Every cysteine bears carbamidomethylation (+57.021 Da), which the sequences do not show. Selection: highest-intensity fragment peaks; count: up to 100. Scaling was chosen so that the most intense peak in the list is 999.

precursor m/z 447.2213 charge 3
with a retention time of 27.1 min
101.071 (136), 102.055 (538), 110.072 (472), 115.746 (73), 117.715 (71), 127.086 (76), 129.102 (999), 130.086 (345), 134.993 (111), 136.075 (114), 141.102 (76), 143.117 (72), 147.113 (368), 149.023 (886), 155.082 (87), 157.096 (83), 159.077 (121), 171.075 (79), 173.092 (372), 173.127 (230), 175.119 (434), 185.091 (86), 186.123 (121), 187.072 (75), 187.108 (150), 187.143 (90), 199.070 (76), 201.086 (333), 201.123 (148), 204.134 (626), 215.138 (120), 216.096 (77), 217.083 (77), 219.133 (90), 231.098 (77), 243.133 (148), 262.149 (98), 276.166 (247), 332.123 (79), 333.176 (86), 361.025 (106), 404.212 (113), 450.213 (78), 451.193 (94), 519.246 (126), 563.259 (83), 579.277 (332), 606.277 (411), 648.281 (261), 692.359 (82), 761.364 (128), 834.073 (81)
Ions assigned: 147.113 is y1; 204.134 is y2; 333.176 is y3; 404.212 is y4; 648.281 is y6; 761.364 is y7; 606.277 is y11(2+); 157.096 is b3(2+); 129.102 is y1-H2O; 130.086 is y1-NH3; 186.123 is y2-H2O; 187.108 is y2-NH3; 451.193 is internal PSEH; 102.055 is imm. E; 110.072 is imm. H
Possible identities:
1. KPSEHIEDAEGK - 0.99
Elemental formula: C56H90N16O22 | Precursor error: +0.4 ppm | Matched intensity: 46% | Bond coverage: 8 of 11 | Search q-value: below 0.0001 | Protein match: Titin isoform X1 (ttn.1, A0AC58GHJ4) | Protein positions: 3390-3401 | Measured neutral mass: 1338.642 Da | Order not shown by the fragments: P2-S3, E4-H5, E7-D8

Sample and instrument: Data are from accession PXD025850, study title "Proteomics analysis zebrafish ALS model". The specimen is from Danio rerio. The sample: material: whole larvae; time: 6 days post fertilization. Cleaved with trypsin. Recorded on Q Exactive.